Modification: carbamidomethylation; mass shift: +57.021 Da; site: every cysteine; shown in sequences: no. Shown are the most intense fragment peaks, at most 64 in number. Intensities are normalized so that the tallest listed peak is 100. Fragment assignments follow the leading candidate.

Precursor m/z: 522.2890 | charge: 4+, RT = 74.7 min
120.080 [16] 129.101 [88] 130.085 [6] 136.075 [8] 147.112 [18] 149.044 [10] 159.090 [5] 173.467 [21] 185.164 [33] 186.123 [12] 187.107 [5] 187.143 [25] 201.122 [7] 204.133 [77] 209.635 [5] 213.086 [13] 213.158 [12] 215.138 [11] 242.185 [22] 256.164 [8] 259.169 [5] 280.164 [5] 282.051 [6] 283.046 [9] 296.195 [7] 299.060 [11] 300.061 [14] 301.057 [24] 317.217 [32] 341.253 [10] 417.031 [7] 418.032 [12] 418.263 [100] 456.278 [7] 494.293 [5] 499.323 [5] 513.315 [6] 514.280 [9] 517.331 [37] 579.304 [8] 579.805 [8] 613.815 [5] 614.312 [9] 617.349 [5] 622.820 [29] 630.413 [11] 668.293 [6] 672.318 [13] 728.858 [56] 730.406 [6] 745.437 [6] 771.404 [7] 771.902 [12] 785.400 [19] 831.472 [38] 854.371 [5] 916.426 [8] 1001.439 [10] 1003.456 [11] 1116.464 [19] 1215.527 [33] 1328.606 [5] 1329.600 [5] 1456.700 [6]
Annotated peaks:
imm(F) 120.08
y1-H2O 129.10
y1-NH3 130.09
y1 147.11
imm(W) 159.09
int(LV-CO) 185.16
y2-H2O 186.12
y2-NH3 187.11
int(TI-CO) 187.14
y4-NH3 2+ 201.12
y2 204.13
y4 2+ 209.64
int(PD) 213.09
int(LV) 213.16
int(TI) 215.14
b2 242.19
y5 2+ 259.17
y3 317.22
b3 341.25
y4 418.26
b4 456.28
y5-H2O 499.32
y5 517.33
b9 2+ 579.30
b9 2+ isotope 579.81
b10-H2O 2+ 613.82
b10-NH3 2+ 614.31
b10 2+ 622.82
y6 630.41
b12 2+ 728.86
y7 745.44
b13 2+ 785.40
b12 1456.70
Putative peptide: IKVDFWRPDSPDLVTIGK - 99%
Mods: none; Elemental formula: C97H152N24O27; Calculated monoisotopic mass: 2085.1259 Da; Cleavages seen: 12 of 17; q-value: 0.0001; Stretches of unproven order: I1-K2, F5-D9

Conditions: Sample species: Labeo rohita. Experimental condition: material: intestine tissue; treatment: vehicle (PBS injection); time: 48 hours post infection. Digestion protease: trypsin. Peptides were fragmented with HCD and the spectra were recorded on Orbitrap Fusion.